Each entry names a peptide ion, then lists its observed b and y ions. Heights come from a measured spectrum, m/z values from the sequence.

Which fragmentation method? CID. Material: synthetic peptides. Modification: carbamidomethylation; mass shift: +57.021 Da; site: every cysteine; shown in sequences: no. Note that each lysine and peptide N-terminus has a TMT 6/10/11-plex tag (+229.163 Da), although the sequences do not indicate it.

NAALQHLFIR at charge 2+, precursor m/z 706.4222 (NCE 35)
288.203 30 y2
343.211 360 y5++
344.213 320 b1
415.250 180 b2
432.748 380 b6++
435.271 80 y3
463.782 50 y7++
486.287 210 b3
489.290 460 b7++
499.301 10 y8++
534.819 40 y9++
548.355 140 y4
562.824 400 b8++
599.371 200 b4
619.366 140 b9++
685.414 310 y5
727.430 300 b5
813.473 180 y6
864.489 130 b6
926.557 170 y7
977.573 110 b7
997.594 270 y8
1068.631 999 y9
1124.641 100 b8
1237.725 230 b9

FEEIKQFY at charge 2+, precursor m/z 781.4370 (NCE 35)
377.239 110 b1
506.281 220 b2
553.337 430 b5++
617.366 999 b6++
635.324 370 b3
690.900 869 b7++
748.408 150 b4
814.466 230 y4
927.550 250 y5
1056.593 220 y6
1105.666 60 b5
1185.635 190 y7
1233.724 10 b6

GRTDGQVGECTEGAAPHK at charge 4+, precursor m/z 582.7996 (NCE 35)
257.171 290 y2++
272.674 10 b3++
305.697 679 y3++
313.513 10 y7+++
330.187 230 b4++
341.216 80 y4++
358.698 10 b5++
376.276 370 y1
400.540 20 y9+++
405.245 240 y6++
422.727 50 b6++
443.293 10 b2
462.561 10 y11+++
469.766 10 y7++
472.262 80 b7++
495.584 100 y12+++
500.772 30 b8++
513.335 210 y2
520.290 90 y8++
538.270 10 y13+++
544.340 30 b3
557.277 80 y14+++
565.294 280 b9++
600.306 50 y9++
610.387 709 y3
629.302 10 y16+++
645.309 190 b10++
651.641 100 b17+++
659.367 50 b4
664.827 30 y10++
681.424 60 y4
693.338 50 y11++
695.833 70 b11++
716.389 10 b5
742.872 20 y12++
752.462 30 y5
760.354 380 b12++
788.865 609 b13++
809.483 30 y6
824.383 659 b14++
835.412 150 y14++
844.447 10 b6
859.902 999 b15++
908.428 10 b16++